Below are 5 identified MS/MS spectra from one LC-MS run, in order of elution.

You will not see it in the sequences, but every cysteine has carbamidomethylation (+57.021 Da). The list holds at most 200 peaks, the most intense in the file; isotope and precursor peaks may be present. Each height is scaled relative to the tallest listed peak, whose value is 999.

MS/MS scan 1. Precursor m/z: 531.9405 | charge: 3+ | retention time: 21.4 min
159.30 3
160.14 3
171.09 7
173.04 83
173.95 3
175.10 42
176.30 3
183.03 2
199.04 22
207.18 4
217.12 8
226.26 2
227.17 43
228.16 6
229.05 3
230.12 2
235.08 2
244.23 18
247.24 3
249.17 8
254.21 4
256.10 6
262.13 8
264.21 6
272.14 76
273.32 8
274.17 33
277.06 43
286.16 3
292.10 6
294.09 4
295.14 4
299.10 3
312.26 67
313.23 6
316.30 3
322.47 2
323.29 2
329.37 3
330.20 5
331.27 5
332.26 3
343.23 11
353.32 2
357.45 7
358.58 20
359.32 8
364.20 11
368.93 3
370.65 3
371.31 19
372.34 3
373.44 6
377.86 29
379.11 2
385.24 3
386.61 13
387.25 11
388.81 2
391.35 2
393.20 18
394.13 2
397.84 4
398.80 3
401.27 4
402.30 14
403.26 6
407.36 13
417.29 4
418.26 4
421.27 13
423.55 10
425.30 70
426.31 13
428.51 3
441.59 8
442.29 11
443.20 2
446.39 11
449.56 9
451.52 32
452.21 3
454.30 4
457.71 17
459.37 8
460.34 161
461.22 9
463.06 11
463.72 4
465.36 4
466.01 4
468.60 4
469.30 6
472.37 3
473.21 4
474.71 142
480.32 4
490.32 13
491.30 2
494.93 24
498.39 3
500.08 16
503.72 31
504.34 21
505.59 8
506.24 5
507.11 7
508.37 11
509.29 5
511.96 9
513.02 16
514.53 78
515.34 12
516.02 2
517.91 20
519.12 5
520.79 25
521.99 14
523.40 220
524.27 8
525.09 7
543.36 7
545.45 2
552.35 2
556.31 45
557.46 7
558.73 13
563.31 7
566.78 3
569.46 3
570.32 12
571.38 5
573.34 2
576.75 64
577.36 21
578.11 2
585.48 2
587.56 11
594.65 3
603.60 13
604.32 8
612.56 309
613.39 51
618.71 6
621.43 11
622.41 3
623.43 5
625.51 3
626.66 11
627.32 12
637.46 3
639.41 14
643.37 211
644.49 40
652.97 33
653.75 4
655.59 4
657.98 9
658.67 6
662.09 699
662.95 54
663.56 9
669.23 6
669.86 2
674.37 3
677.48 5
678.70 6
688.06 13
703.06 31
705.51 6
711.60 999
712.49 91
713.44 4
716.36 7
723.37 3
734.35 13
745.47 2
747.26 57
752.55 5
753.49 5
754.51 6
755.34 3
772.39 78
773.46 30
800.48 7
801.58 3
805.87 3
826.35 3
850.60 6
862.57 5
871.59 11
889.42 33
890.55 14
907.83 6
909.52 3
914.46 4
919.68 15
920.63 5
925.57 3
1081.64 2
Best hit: TAVVATNHMVYYPK 99%
Assignments:
  173.04 b2
  227.17 y2-NH3
  272.14 b3
  460.34 y7-H2O(2+)
  474.71 y12(3+)
  503.72 b10-H2O(2+)
  576.75 y9(2+)
  612.56 y10(2+)
  652.97 y11-H2O(2+)
  662.09 y11(2+)
  711.60 y12(2+)

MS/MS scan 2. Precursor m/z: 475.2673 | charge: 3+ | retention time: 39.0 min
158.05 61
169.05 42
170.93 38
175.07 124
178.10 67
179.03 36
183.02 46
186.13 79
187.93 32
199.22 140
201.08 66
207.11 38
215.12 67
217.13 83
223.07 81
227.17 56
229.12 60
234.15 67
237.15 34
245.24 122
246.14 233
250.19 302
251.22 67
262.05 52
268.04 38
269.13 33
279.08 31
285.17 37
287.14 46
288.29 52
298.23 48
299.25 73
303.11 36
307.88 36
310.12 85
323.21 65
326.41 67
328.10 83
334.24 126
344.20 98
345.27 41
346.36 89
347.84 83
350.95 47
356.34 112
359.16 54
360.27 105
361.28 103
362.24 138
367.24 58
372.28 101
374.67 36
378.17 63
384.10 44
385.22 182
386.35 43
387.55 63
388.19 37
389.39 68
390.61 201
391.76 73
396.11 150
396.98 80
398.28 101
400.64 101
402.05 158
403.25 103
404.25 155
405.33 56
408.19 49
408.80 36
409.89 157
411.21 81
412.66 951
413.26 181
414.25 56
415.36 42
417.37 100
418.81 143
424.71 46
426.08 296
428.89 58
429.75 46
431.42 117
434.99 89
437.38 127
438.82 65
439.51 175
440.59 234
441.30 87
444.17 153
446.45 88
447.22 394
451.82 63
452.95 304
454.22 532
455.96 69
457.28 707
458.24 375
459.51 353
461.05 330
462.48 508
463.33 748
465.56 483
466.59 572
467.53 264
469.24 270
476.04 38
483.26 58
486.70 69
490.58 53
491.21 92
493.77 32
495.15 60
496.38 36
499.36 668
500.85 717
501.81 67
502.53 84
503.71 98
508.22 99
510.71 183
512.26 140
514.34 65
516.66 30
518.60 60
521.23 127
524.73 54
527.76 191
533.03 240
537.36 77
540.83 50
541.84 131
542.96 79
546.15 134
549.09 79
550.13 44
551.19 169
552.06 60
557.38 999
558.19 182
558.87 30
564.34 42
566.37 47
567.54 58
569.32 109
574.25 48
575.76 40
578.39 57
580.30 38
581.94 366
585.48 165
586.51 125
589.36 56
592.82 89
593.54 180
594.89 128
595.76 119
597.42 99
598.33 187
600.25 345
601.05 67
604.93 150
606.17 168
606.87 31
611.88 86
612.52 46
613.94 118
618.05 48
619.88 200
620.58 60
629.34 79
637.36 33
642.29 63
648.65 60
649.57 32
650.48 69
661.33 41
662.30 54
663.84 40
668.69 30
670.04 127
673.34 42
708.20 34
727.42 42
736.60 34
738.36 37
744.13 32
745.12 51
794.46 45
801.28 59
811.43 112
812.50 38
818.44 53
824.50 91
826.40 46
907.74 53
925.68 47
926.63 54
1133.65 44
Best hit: GQTTIVPDIPQVR 95%
Assignments:
  175.07 y1
  250.19 y4(2+)
  287.14 b3
  388.19 b4
  402.05 y3
  412.66 y7(2+)
  454.22 b9-H2O(2+)
  462.48 y8(2+)
  463.33 b9(2+)
  499.36 y4
  569.32 y10(2+)
  600.25 b6
  619.88 y11(2+)
  727.42 y6
  824.50 y7

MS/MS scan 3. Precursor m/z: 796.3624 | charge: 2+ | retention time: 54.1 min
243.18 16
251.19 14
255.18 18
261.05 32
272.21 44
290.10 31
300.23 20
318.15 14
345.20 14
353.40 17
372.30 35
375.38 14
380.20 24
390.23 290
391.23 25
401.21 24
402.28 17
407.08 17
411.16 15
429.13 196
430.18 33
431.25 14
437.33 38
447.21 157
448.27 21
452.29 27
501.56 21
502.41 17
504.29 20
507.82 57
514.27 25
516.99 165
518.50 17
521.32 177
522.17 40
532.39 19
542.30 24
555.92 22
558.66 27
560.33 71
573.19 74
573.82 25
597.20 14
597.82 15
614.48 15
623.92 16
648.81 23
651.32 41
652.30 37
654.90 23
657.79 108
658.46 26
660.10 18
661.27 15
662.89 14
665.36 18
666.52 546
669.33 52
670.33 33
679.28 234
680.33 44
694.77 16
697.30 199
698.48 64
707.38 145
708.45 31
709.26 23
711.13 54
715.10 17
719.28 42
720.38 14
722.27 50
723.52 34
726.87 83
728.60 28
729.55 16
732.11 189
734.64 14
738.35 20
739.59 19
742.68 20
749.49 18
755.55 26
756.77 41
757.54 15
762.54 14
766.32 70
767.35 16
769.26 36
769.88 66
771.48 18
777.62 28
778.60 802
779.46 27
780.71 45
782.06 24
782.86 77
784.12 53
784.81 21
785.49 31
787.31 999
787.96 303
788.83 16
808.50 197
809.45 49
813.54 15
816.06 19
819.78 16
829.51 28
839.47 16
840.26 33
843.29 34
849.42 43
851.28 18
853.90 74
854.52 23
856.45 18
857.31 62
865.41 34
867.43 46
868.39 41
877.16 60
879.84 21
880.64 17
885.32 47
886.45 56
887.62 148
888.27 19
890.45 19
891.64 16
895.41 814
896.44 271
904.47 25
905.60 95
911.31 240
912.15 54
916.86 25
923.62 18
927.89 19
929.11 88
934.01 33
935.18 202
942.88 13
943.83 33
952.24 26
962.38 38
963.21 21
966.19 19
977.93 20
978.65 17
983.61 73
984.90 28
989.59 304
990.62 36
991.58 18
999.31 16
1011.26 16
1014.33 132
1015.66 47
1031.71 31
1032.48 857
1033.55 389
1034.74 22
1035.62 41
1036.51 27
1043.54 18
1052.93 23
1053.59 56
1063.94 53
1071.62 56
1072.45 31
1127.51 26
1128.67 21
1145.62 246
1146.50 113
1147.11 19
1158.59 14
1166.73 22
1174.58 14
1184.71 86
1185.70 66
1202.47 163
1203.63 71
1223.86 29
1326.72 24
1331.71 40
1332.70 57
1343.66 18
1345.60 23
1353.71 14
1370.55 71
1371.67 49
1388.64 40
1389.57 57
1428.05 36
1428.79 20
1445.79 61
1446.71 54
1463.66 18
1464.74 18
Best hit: EMWLHSTWMWGK 99%
Assignments:
  261.05 b2
  390.23 y3
  391.23 y3 iso1
  429.13 b3-H2O
  430.18 b3-H2O iso1
  447.21 b3
  504.29 y4-NH3
  516.99 y8(2+)
  521.32 y4
  522.17 y4 iso1
  542.30 b4-H2O
  560.33 b4
  666.52 y10(2+)
  669.33 a5
  679.28 b5-H2O
  680.33 b5-H2O iso1
  697.30 b5
  698.48 b5 iso1
  707.38 y5
  708.45 y5 iso1
  732.11 y11(2+)
  766.32 b6-H2O
  767.35 b6-H2O iso1
  787.31 precursor-H2O(2+)
  808.50 y6
  809.45 y6 iso1
  867.43 b7-H2O
  885.32 b7
  895.41 y7
  896.44 y7 iso1
  1032.48 y8
  1033.55 y8 iso1
  1053.59 b8-H2O
  1145.62 y9
  1146.50 y9 iso1
  1202.47 b9
  1203.63 b9 iso1
  1331.71 y10
  1388.64 b10

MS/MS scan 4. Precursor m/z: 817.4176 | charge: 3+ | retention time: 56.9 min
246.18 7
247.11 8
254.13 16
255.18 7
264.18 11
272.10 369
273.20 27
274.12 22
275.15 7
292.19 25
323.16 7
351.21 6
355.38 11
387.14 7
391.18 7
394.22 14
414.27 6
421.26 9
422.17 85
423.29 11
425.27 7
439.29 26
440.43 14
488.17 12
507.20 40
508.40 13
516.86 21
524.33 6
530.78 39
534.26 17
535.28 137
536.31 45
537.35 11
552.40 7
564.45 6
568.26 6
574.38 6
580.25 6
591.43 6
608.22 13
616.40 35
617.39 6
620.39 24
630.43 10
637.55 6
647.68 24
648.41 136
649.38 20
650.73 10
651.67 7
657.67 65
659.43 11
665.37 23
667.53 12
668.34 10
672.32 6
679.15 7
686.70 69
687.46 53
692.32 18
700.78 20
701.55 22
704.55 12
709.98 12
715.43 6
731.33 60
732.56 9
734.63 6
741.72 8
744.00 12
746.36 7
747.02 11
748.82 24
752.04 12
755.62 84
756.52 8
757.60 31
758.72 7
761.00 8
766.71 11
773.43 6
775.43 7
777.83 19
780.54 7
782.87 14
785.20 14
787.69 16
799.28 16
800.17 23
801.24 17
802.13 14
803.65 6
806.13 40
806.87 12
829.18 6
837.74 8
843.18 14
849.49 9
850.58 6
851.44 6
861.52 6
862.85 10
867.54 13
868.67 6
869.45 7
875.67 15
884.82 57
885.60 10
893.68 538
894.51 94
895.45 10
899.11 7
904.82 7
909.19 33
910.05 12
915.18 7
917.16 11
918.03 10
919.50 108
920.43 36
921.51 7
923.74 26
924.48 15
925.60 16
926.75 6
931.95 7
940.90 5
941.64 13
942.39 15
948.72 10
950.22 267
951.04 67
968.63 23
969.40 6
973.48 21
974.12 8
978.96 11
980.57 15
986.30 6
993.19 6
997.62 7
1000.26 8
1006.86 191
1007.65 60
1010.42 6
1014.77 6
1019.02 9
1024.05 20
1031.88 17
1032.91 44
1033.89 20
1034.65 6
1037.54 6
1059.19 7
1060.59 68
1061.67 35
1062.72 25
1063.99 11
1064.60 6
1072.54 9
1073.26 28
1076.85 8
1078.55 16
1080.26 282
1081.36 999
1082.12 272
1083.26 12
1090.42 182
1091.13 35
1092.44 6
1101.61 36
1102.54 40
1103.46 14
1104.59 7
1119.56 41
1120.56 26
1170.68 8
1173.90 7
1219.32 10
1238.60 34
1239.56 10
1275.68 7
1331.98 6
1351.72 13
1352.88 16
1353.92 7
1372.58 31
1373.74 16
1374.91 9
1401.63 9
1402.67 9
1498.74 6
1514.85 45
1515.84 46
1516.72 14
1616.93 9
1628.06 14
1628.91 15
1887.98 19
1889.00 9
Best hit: QYFLIYLHPGVSITSDQTDPR 99%
Assignments:
  272.10 y2
  292.19 b2
  422.17 b3-NH3
  423.29 b3-NH3 iso1
  439.29 b3
  516.86 y9(2+)
  535.28 b4-NH3
  536.31 b4-NH3 iso1
  616.40 y5
  617.39 y5 iso1
  648.41 b5-NH3
  649.38 b5-NH3 iso1
  665.37 b5
  686.70 y13(2+)
  731.33 y6
  755.62 y14(2+)
  757.60 b13-H2O(2+)
  893.68 y16(2+)
  919.50 y8
  920.43 y8 iso1
  950.22 y17(2+)
  1006.86 y18(2+)
  1060.59 b8-H2O
  1061.67 b8-H2O iso1
  1080.26 y19(2+)
  1081.36 b19-H2O(2+)
  1090.42 b19(2+)
  1101.61 y10-H2O
  1102.54 y10-NH3
  1103.46 y10-NH3 iso1
  1119.56 y10
  1120.56 y10 iso1
  1372.58 y13
  1373.74 y13 iso1
  1514.85 b13-NH3
  1515.84 b13-NH3 iso1

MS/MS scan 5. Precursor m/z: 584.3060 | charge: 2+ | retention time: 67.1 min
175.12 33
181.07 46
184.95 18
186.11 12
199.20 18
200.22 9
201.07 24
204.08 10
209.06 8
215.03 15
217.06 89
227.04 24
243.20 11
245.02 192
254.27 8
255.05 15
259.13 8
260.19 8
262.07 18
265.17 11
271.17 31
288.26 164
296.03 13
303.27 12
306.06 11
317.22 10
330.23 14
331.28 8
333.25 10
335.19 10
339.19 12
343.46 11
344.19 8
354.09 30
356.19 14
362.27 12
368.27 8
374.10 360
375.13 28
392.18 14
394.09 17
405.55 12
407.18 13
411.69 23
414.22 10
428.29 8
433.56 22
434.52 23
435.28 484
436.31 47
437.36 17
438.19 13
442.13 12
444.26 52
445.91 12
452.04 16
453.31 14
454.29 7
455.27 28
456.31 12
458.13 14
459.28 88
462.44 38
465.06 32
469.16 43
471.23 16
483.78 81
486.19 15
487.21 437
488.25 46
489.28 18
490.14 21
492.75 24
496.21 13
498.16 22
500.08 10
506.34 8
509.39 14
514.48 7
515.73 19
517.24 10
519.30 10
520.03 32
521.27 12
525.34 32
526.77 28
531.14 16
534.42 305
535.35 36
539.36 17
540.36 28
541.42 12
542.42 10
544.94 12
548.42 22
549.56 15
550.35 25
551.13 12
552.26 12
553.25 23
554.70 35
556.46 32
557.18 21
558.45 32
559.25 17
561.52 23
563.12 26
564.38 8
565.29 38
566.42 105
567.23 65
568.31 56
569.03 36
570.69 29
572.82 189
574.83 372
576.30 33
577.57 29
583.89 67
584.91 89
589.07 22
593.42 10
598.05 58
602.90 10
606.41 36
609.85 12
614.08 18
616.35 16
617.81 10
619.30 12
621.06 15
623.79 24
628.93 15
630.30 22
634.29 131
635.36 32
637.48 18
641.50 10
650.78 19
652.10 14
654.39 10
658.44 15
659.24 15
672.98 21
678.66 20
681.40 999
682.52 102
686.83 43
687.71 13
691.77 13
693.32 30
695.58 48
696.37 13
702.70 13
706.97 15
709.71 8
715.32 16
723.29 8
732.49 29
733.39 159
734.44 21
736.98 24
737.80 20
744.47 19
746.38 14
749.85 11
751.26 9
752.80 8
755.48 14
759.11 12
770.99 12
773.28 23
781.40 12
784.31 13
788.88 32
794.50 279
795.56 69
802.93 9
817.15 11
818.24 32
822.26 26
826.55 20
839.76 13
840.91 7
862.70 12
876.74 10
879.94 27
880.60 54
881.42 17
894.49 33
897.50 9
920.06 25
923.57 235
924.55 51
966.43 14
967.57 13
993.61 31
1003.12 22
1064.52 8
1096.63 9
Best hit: DEEIFVFLR 99%
Assignments:
  175.12 y1
  217.06 a2
  227.04 b2-H2O
  245.02 b2
  271.17 y2-NH3
  288.26 y2
  374.10 b3
  375.13 b3 iso1
  435.28 y3
  436.31 y3 iso1
  459.28 a4
  469.16 b4-H2O
  487.21 b4
  488.25 b4 iso1
  534.42 y4
  535.35 y4 iso1
  574.83 precursor-H2O(2+)
  634.29 b5
  635.36 b5 iso1
  681.40 y5
  682.52 y5 iso1
  733.39 b6
  734.44 b6 iso1
  794.50 y6
  795.56 y6 iso1
  923.57 y7
  924.55 y7 iso1
  993.61 b8

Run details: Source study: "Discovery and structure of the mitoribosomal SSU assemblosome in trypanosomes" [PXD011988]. Material from Trypanosoma brucei brucei TREU927 was analysed. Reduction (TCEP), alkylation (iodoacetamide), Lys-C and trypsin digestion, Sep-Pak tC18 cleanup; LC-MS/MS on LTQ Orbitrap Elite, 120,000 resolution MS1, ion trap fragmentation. Sample details: strain: TREU927; material: affinity-purified mitoribosomal small subunit assembly intermediate. Cleaved with trypsin. The spectra were recorded on LTQ Orbitrap Elite. The fragment scans are low resolution (about ±0.5 m/z).